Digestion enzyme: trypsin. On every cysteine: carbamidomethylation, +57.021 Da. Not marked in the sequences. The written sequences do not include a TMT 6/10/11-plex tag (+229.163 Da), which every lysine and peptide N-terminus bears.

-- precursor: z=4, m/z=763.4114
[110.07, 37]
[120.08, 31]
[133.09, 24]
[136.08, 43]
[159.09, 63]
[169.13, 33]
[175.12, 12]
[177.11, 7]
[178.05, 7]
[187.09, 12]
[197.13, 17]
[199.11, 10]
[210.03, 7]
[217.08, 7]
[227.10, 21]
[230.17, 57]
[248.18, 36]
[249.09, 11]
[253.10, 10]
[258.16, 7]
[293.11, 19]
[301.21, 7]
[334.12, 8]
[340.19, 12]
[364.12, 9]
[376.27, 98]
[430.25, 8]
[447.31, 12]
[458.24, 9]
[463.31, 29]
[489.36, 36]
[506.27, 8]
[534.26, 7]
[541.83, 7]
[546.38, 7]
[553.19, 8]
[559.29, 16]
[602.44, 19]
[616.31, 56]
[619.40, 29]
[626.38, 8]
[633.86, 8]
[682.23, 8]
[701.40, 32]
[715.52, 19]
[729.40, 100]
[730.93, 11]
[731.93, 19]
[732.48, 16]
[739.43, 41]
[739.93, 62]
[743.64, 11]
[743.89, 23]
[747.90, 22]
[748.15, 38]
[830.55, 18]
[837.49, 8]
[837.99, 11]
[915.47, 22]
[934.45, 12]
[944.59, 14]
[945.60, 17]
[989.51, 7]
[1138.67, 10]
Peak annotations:
  376.27 y(1) +K
  489.36 y(2) +I
  602.44 y(3) +L
  715.52 y(4) +L
  830.55 y(5) +D
  944.59 y(6) +N
  1138.67 y(8) +GH
  626.38 y(9)++ +L
  739.43 y(11)++ +PE
  837.49 y(13)++ +PV
  301.21 b(1) +A
  430.25 b(2) +E
  559.29 b(3) +E
  616.31 b(4) +G
  729.40 b(5) +I
  915.47 b(6) +W
  701.40 a(5)
  169.13 int VP-CO
  197.13 int VP
  199.11 int PE-CO
  217.08 int TD
  227.10 int PE
  249.09 int M(ox)T
  334.12 int WM(ox)
  340.19 int PEL
  364.12 int M(ox)TD
  534.26 int PELGH
  110.07 immonium H
  159.09 immonium W
  230.17 intact tag
  739.93 y(11)++ iso1
  837.99 y(13)++ iso1
Candidates, best first:
- AEEGIWM(ox)TDVPVPELGHNDLLIK (confident)
Modifications: oxidation on M7
Molecular formula: C132[13C]8H222N30[15N]2O41S
Precursor mass error: -1.1 ppm
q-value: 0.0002
Measured neutral mass: 3049.616 Da
Order taken from the database: M7-V10, P11-V12, P13-E14, G16-H17